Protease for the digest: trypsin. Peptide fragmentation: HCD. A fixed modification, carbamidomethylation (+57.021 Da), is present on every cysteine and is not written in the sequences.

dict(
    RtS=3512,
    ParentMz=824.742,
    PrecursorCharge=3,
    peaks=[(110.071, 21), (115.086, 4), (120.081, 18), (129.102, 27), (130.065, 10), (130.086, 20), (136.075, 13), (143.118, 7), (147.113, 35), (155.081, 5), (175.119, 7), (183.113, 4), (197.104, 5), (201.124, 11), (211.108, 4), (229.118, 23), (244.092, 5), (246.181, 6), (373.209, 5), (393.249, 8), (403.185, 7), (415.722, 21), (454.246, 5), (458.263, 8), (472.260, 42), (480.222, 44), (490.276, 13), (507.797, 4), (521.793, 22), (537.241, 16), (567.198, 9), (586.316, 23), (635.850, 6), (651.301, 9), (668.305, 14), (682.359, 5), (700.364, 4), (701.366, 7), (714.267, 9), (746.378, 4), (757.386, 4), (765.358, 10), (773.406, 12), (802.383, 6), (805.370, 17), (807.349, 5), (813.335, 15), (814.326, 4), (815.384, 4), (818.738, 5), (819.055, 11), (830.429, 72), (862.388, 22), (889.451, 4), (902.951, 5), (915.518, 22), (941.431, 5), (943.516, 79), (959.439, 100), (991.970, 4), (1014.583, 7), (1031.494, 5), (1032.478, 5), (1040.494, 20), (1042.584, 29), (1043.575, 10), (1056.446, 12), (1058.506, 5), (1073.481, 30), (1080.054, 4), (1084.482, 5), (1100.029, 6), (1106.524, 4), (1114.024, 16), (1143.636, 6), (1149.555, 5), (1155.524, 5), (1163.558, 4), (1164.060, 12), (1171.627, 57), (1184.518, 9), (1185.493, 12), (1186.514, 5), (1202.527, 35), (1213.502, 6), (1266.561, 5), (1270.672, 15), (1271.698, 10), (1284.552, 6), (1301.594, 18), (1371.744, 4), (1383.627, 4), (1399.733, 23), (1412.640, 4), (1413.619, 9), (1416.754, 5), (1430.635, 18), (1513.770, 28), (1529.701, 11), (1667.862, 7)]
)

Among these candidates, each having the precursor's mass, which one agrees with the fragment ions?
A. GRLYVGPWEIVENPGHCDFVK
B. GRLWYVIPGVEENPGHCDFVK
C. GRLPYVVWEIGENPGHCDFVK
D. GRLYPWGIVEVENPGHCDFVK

D - GRLYPWGIVEVENPGHCDFVK. b and y ions matched in the spectrum: 29 for A, 26 for B, 23 for C and 38 for D.

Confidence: firm
Fragment ions:
y1 147.11
y2 246.18
y3 393.25
y5 668.31
y6 805.37
y6^2+ 403.19
y7 862.39
y8 959.44
y8^2+ 480.22
y9 1073.48
y9^2+ 537.24
y10 1202.53
y11 1301.59
y11^2+ 651.30
y12 1430.64
y13 1529.70
y13^2+ 765.36
y17^2+ 991.97
b4 490.28
b6 773.41
b7 830.43
b7^2+ 415.72
b8 943.52
b8^2+ 472.26
b9 1042.58
b9^2+ 521.79
b10 1171.63
b10^2+ 586.32
b11^2+ 635.85
b12 1399.73
b12^2+ 700.36
b13 1513.77
b13^2+ 757.39
b15 1667.86
b16^2+ 902.95
b18^2+ 1040.49
b19^2+ 1114.02
b20^2+ 1163.56
y1-18 129.10
y1-17 130.09
y8-18 941.43
y9-17 1056.45
y10-18 1184.52
y10-17 1185.49
y11-17 1284.55
y12-18 1412.64
y12-17 1413.62
b2-17 197.10
b18-18^2+ 1031.49
a8 915.52
a9 1014.58
a10 1143.64
a12 1371.74
parent-18^3+ 818.74
parent-17^3+ 819.06
PG internal 155.08
VE-28 internal 201.12
VE-18 internal 211.11
VE internal 229.12
EN internal 244.09
PWGI internal 454.25
PGHCD internal 567.20
PWGIVE internal 682.36
PGHCDF internal 714.27
immonium H 110.07
immonium F 120.08
immonium Y 136.08